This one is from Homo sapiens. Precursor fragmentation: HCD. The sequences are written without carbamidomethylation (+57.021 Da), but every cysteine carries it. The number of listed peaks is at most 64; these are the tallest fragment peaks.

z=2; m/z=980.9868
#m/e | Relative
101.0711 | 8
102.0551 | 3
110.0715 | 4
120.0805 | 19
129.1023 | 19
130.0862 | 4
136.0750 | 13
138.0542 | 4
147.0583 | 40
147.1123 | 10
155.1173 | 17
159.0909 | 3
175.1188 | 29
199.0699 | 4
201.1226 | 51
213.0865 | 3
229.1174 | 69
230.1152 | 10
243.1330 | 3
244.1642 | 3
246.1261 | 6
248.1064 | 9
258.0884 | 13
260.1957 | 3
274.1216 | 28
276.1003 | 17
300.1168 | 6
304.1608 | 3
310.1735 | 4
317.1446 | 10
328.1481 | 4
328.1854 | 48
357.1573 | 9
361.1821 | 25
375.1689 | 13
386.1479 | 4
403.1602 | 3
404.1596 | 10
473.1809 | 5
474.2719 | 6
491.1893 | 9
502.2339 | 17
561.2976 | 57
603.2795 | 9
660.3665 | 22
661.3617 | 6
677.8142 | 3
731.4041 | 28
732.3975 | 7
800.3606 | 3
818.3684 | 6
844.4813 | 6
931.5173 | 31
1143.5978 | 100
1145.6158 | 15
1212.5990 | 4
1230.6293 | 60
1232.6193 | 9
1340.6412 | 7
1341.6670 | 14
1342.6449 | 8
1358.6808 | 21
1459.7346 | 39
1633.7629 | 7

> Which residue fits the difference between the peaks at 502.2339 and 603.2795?
Gap of 101.0456 observed, consistent with residue mass 101.0477 for threonine (T).

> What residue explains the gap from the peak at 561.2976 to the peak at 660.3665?
That is a gap of 99.0689, so it matches valine (V) (residue mass 99.0684).

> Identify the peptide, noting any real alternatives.
(carb)-DIVMTQSPDSLAVSLGER
Match probability: 0.99
Runners-up: none in contention

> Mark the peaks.
1143.5978 y(11)
1230.6293 y(12)
561.2976 y(5)
201.1226 internal SL
1459.7346 y(14)
931.5173 y(9)
175.1188 y(1)
731.4041 y(7)
361.1821 y(3)
660.3665 y(6)
1358.6808 y(13)
502.2339 b(4)
1341.6670 y(13)-NH3
230.1152 internal TQ
317.1446 internal TQS
603.2795 b(5)
101.0711 Q immonium
844.4813 y(8)
818.3684 b(7)
300.1168 internal SPD
800.3606 b(7)-H2O
102.0551 E immonium
213.0865 internal PD
304.1608 y(2)

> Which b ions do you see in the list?
b4, b5 and b7.

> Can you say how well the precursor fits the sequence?
The computed m/z is 980.9859; the error is therefore +1.0 ppm.

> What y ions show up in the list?
y1, y2, y3, y5, y6, y7, y8, y9, y11, y12, y13 and y14.